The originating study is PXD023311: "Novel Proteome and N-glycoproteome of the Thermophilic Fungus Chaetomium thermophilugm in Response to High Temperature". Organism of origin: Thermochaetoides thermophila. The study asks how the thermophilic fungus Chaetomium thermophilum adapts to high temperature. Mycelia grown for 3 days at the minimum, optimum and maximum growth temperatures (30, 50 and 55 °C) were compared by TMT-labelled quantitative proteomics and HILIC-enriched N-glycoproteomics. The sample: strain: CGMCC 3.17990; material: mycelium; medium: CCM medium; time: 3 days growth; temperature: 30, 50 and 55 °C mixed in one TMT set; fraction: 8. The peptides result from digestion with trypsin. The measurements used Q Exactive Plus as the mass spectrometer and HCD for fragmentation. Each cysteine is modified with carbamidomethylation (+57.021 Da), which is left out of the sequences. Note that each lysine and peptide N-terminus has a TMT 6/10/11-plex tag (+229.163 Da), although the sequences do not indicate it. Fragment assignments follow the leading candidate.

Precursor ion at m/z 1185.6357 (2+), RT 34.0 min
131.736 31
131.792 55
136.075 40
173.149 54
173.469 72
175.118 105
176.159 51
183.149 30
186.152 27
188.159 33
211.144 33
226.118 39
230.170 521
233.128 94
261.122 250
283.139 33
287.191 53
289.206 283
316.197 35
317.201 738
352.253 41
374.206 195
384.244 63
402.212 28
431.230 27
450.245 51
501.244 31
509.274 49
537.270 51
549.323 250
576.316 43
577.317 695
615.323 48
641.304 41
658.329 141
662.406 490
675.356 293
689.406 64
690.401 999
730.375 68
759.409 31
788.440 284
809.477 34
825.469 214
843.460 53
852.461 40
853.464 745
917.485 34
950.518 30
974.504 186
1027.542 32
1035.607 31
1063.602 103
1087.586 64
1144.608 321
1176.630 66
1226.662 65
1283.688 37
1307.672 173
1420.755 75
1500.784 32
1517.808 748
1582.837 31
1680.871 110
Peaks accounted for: 175.118 -> y1 | 450.245 -> y4 | 675.356 -> y6 | 788.440 -> y7 | 917.485 -> y8 | 974.504 -> y9 | 1087.586 -> y10 | 1144.608 -> y11 | 1307.672 -> y12 | 1420.755 -> y13 | 1517.808 -> y14 | 759.409 -> y14++ | 1680.871 -> y15 | 1027.542 -> y18++ | 317.201 -> b1 | 577.317 -> b3 | 690.401 -> b4 | 853.464 -> b5 | 950.518 -> b6 | 1063.602 -> b7 | 1226.662 -> b8 | 1283.688 -> b9 | 1582.837 -> b12 | 658.329 -> y6-NH3 | 1500.784 -> y14-NH3 | 289.206 -> a1 | 549.323 -> a3 | 662.406 -> a4 | 825.469 -> a5 | 1035.607 -> a7 | 1176.630 -> precursor-H2O++ | 183.149 -> int. PL-CO | 211.144 -> int. PL | 226.118 -> int. PQ | 233.128 -> int. PY-CO | 261.122 -> int. PY | 283.139 -> int. PQG | 374.206 -> int. PYI | 431.230 -> int. PLYG | 501.244 -> int. PQGFA | 537.270 -> int. PYIY | 136.075 -> Y immonium | 230.170 -> tag ion
Ranking:
- SPYIYPLYGLGELPQGFAR | confident, 99%
PTMs: only the fixed ones | Calculated mass: 2369.2623 Da | Error: -2.3 ppm | Bond coverage: 14 of 18